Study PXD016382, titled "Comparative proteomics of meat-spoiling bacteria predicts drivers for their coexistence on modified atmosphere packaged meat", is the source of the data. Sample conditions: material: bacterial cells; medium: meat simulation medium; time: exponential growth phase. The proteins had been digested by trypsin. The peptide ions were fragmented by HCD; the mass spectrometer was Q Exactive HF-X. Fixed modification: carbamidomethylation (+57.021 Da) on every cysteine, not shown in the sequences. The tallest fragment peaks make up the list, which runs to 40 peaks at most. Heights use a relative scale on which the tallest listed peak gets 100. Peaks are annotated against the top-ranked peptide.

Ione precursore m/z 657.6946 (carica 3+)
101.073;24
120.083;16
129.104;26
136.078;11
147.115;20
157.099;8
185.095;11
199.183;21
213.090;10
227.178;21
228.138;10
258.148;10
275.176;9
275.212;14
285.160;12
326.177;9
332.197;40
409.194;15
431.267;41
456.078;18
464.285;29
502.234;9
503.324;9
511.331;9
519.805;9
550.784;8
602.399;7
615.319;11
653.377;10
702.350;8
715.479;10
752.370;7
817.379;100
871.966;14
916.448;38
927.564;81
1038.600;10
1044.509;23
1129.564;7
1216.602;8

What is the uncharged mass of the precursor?
1970.062 Da = 3 × (m/z − 1.00728).

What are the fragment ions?
y1 147.115
y2 275.212
y4 503.324
y5 602.399
y6 715.479
y8 927.564
y8^2 464.285
b4 502.234
b5 615.319
b6 702.350
b7 817.379
b7^2 409.194
b8 916.448
b9 1044.509
y1-H2O 129.104
y9-NH3 1038.600
y9-NH3^2 519.805
internal-PD-CO 185.095
internal-PD 213.090
internal-VQ 228.138
internal-PDL 326.177
imm(Q) 101.073

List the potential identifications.
TREDISDVQPDLVLDKK
Confidence in the match: 99%
Alternative assignments: nothing close

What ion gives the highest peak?
m/z 817.379 is labelled b7, which refers to the first 7 residues (TREDISD), charge 1+.